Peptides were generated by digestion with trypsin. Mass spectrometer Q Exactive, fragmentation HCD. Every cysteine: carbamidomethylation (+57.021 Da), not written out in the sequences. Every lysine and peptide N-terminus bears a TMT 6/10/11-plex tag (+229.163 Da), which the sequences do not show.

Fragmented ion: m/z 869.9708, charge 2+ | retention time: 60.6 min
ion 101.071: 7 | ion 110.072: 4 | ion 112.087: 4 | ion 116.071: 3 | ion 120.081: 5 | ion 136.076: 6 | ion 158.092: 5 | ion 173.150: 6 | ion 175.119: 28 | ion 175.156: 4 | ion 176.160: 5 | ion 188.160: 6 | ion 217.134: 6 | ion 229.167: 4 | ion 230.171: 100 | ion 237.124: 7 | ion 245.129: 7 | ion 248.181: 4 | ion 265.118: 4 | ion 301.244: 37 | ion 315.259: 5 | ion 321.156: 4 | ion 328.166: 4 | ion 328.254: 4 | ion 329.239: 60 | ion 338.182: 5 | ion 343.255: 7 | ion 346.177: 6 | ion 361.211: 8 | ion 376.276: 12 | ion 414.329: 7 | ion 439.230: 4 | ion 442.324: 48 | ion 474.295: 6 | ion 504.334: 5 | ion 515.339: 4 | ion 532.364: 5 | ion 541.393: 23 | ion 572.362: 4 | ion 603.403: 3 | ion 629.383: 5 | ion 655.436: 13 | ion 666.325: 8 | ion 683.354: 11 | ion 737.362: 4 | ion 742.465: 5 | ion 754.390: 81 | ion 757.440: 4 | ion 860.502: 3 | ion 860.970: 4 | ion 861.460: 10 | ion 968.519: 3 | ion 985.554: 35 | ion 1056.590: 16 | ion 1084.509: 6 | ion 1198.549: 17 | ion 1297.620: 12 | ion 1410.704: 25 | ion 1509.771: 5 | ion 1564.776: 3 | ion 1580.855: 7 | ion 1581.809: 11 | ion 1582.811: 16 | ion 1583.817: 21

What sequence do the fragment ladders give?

A precursor at m/z 869.9708 with charge 2+ means a neutral mass of 1737.927 Da.

The y-ion series, read from the C-terminus, with a start of 19.018 (water plus a proton):
y1 175.119: +156.101 = R
y2 338.182: +163.063 = Y
y3 439.230: +101.048 = T
y5 683.354: +244.124 = a gap that could be F + P, or L/I + M
y6 754.390: +71.036 = A
y(n) 1084.509: +330.119 = a gap that this step does not resolve
y(n) 1198.549: +114.040 = N
y(n) 1297.620: +99.071 = V
y(n) 1410.704: +113.084 = L/I
Spacing between the final y ion and MH+: 328.23 = V with the terminal +229.16

With a proton (1.007) as the starting point, the b ladder from the N-terminus reads:
b1 329.239: +328.232 = V with the terminal +229.16
b2 442.324: +113.085 = L/I
b3 541.393: +99.069 = V
b4 655.436: +114.043 = N
b5 742.465: +87.029 = S
b7 985.554: +243.089 = a gap that could be D + Q, or E + N, or G + W
b8 1056.590: +71.036 = A

Putting the steps together: VLVNS<243.089>A<244.124>TYR. This is not a full sequence. I and L are not distinguished.

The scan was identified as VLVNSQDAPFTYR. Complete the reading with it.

243.089 = QD (calculated 243.086)
244.124 = PF (calculated 244.121)
The whole peptide comes to 1737.925 Da, against 1737.927 measured.

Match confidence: 99%
Labelled peaks: {"y1": 175.119, "y2": 338.182, "y3": 439.230, "y5": 683.354, "y6": 754.390, "y9": 1084.509, "y10": 1198.549, "y11": 1297.620, "y12": 1410.704, "b1": 329.239, "b2": 442.324, "b3": 541.393, "b4": 655.436, "b5": 742.465, "b7": 985.554, "b8": 1056.590, "y1-17": 158.092, "y2-17": 321.156, "y5-17": 666.325, "y6-17": 737.362, "b7-17": 968.519, "a1": 301.244, "a2": 414.329, "parent-18(2+)": 860.970, "parent-17(2+)": 861.460, "internal-PF-28": 217.134, "internal-TY-28": 237.124, "internal-PF": 245.129, "internal-TY": 265.118, "internal-PFT-18": 328.166, "internal-PFT": 346.177, "immonium Q": 101.071, "immonium R-17": 112.087, "immonium F": 120.081, "immonium Y": 136.076, "tag ion": 230.171}